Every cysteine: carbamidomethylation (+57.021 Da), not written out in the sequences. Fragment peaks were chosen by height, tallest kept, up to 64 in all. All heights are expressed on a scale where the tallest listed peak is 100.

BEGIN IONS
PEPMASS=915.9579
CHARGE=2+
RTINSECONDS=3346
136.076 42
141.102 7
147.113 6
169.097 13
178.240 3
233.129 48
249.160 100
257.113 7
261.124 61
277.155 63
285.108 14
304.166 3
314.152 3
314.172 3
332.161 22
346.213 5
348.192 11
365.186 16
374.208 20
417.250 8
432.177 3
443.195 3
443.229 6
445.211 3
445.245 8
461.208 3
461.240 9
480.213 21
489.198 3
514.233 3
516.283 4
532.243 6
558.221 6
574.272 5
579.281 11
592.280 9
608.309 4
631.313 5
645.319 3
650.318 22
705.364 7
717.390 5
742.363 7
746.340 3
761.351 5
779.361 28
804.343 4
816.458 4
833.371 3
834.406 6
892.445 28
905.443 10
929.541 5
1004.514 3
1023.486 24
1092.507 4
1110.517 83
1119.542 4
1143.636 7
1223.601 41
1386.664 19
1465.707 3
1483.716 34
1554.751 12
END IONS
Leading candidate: YIAPYISMIEAVDSMK (99%)
PTMs: none
Matched intensity: 81%
Bond coverage: 13 of 15
Order not shown by the fragments: Y1-I2, S14-M15
Marked peaks: [(147.11, "y1 +K"), (365.19, "y3 +SM"), (480.21, "y4 +D"), (579.28, "y5 +V"), (650.32, "y6 +A"), (779.36, "y7 +E"), (892.45, "y8 +I"), (1023.49, "y9 +M"), (1110.52, "y10 +S"), (1223.60, "y11 +I"), (1386.66, "y12 +Y"), (1483.72, "y13 +P"), (742.36, "y13(2+)"), (1554.75, "y14 +A"), (277.16, "b2 +YI"), (348.19, "b3 +A"), (445.25, "b4 +P"), (608.31, "b5 +Y"), (261.12, "y2-17"), (761.35, "y7-18"), (1092.51, "y10-18"), (1465.71, "y13-18"), (249.16, "a2"), (417.25, "a4"), (141.10, "AP-28 internal"), (169.10, "AP internal"), (314.17, "IEA internal"), (332.16, "APY internal"), (374.21, "PYI internal"), (445.21, "MIEA internal"), (461.21, "SMIE internal"), (461.24, "PYIS internal"), (592.28, "PYISM internal"), (705.36, "PYISMI internal"), (136.08, "immonium Y")]

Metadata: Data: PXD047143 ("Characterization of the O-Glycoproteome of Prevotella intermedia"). This one is from Prevotella intermedia ATCC 25611 = DSM 20706. Sample conditions: strain: ATCC 25611. For digestion, trypsin was used. Run on Orbitrap Fusion Lumos, fragmented with HCD.